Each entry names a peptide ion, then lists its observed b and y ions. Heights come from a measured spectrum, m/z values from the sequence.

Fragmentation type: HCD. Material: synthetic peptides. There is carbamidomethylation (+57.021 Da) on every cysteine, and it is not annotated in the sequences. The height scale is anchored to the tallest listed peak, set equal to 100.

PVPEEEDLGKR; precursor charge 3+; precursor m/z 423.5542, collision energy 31
175.119=24 y1;197.128=30 b2;237.163=7 y4++;360.235=15 y3;473.319=18 y4;
488.241=5 y8++;536.767=100 y9++;586.301=6 y10++;588.346=10 y5;717.389=16 y6;
846.432=33 y7;975.474=27 y8

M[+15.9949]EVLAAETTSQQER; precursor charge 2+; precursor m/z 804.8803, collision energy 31
175.119=12 y1;277.085=60 b2;304.162=6 y2;376.154=100 b3;432.220=5 y3;
489.238=14 b4;560.275=9 b5;560.279=9 y4;647.311=8 y5;748.358=10 y6;
849.406=27 y7;978.449=29 y8;1049.482=41 b10;1049.486=41 y9;1120.523=44 y10;
1233.607=27 y11;1332.675=4 y12

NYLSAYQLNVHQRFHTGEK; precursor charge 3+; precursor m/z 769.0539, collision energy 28
147.113=2 y1;278.114=23 b2;391.198=18 b3;434.225=4 y4;570.289=1 y9++;
571.283=3 y5;619.823=2 y10++;676.845=4 y11++;718.352=2 y6;733.387=7 y12++;
797.416=12 y13++;878.948=24 y14++;914.466=25 y15++;957.982=100 y16++;1002.512=3 y8;
1014.524=80 y17++;1080.025=1 b18++;1096.056=3 y18++;1139.570=5 y9;1352.682=2 y11

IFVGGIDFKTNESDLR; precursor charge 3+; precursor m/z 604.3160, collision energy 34
175.119=11 y1;261.160=60 b2;288.203=100 y2;360.228=2 b3;403.230=2 y3;
417.250=1 b4;474.271=1 b5;481.749=10 y8++;490.262=9 y4;555.283=16 y9++;
612.796=14 y10++;619.305=8 y5;669.338=4 y11++;697.849=13 y12++;726.360=65 y13++;
733.348=19 y6;775.894=57 y14++;834.395=64 y7;849.428=16 y15++;962.490=31 y8;
1109.559=20 y9;1224.585=23 y10;1337.670=1 y11;1394.691=1 y12;1451.713=4 y13

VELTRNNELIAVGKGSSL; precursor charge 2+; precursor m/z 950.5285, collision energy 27
229.118=5 b2;491.282=25 y5;535.285=16 b9++;548.304=100 y6;591.828=15 b10++;
627.346=15 b11++;647.372=31 y7;676.880=5 b12++;718.409=46 y8;779.931=5 y15++;
797.949=33 b15++;831.493=11 y9;836.473=17 y16++;841.465=29 b16++;884.981=14 b17++;
900.994=4 y17++;944.578=7 y10;956.480=16 b8;1069.564=32 b9;1182.648=75 b10;
1253.685=56 b11;1352.753=98 b12;1409.775=29 b13;1537.870=4 b14